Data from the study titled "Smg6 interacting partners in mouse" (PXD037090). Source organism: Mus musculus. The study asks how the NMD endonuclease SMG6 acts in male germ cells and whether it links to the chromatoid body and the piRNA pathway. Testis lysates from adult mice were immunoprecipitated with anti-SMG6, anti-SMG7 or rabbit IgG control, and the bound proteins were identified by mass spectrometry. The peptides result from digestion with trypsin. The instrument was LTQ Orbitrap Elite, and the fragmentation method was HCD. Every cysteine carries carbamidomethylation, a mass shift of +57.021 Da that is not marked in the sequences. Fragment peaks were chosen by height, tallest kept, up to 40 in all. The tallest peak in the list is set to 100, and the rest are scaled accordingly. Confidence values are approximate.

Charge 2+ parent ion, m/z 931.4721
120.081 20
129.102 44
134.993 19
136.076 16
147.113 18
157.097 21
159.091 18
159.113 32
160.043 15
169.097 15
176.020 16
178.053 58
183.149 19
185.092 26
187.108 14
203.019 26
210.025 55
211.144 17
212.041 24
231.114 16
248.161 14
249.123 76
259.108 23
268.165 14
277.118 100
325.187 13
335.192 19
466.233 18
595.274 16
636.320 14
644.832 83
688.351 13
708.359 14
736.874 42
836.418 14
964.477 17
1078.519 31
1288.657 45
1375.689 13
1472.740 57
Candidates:
1. EFLPSPLNQQLEMSTK [0.99]
Chemical formula: C82H132N20O27S
Calculated monoisotopic mass: 1860.9292 Da
Backbone bonds with an ion: 13 of 15
From protein: RIKEN cDNA 4930407I10 gene (4930407I10Rik, D3Z5T8)
Protein's organism: Mus musculus
Neutral mass: 1860.930 Da
Assignments:
imm(F): 120.081
y1-H2O: 129.102
y1: 147.113
int. PS-CO: 157.097
int. LP-CO: 183.149
int. PS: 185.092
int. LP: 211.144
y2: 248.161
a2: 249.123
b2-H2O: 259.108
b2: 277.118
int. PLN: 325.187
y3: 335.192
y4: 466.233
y5: 595.274
y11-NH3++: 636.320
y11++: 644.832
y12++: 688.351
y6: 708.359
y13++: 736.874
y7: 836.418
y8: 964.477
y9: 1078.519
y11: 1288.657
y12: 1375.689
y13: 1472.740